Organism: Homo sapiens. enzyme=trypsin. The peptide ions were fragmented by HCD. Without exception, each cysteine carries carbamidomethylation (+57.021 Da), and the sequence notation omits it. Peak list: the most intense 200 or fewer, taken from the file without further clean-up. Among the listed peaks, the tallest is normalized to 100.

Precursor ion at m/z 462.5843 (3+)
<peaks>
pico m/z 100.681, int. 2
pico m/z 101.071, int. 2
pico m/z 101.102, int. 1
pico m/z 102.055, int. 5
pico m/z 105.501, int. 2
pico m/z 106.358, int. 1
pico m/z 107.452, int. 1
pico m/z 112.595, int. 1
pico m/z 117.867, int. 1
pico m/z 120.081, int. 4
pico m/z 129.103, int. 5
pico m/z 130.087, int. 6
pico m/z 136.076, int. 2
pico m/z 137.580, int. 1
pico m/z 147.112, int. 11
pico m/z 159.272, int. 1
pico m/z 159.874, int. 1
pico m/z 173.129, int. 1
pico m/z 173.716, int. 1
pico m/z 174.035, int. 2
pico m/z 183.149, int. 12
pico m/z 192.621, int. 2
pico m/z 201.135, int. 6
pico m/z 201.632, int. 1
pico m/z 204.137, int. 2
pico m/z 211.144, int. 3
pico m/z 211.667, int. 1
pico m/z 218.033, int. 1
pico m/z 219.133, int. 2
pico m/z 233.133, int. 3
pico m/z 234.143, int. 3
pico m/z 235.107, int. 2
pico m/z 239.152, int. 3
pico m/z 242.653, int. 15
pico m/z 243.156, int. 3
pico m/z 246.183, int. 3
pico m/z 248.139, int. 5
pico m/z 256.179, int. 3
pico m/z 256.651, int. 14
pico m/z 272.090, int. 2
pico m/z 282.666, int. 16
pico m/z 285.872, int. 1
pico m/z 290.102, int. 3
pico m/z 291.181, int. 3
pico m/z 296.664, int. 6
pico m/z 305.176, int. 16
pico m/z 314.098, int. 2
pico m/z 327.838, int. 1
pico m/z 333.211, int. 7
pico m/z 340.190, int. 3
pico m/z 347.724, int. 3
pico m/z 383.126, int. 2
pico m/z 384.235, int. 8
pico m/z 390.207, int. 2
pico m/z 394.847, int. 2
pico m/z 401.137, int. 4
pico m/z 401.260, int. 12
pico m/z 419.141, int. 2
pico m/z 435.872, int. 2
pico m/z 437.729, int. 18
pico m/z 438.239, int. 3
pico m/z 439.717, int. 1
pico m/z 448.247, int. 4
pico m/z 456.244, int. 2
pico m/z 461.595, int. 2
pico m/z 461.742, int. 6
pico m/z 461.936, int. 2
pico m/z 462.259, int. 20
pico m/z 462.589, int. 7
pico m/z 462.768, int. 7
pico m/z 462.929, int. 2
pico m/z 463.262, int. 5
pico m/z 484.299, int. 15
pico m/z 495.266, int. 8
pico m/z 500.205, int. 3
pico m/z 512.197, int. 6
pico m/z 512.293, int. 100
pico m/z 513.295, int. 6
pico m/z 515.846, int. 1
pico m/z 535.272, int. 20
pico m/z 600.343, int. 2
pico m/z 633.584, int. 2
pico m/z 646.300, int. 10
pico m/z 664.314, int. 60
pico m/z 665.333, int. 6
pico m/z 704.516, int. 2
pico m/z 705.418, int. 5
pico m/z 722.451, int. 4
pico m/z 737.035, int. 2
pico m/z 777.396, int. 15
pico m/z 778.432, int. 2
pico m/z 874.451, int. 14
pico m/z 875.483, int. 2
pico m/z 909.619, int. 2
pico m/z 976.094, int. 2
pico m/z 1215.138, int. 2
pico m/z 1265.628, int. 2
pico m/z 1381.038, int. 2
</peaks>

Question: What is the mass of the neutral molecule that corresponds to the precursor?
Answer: Taking the proton mass 1.00728 off the m/z and then multiplying by 3 gives 1384.731 Da.

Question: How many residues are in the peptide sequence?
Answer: Length: 13 residues.

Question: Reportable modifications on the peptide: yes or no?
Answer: Nope.

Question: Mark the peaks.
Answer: Imm-Q = 101.07 | Imm-E = 102.06 | b2-NH3++ = 120.08 | y1-H2O+ = 129.10 | y1-NH3+ = 130.09 | y1+ = 147.11 | int PL-CO = 183.15 | b4++ = 192.62 | int PL = 211.14 | b2-NH3+ = 239.15 | y2+ = 246.18 | b5-NH3++ = 248.14 | b2+ = 256.18 | b5++ = 256.65 | b6-NH3++ = 296.66 | b6++ = 305.18 | y3+ = 333.21 | b4+ = 384.24 | int ESDS = 419.14 | y8++ = 437.73 | a5+ = 484.30 | b5-NH3+ = 495.27 | b5+ = 512.29 | b5+ iso1 = 513.30 | y5+ = 535.27 | y6-H2O+ = 646.30 | y6+ = 664.31 | y7+ = 777.40 | y8+ = 874.45

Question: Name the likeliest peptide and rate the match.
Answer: {"VRAGQPLESDSVK": 0.99}

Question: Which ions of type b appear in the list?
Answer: b2, b4, b5 and b6.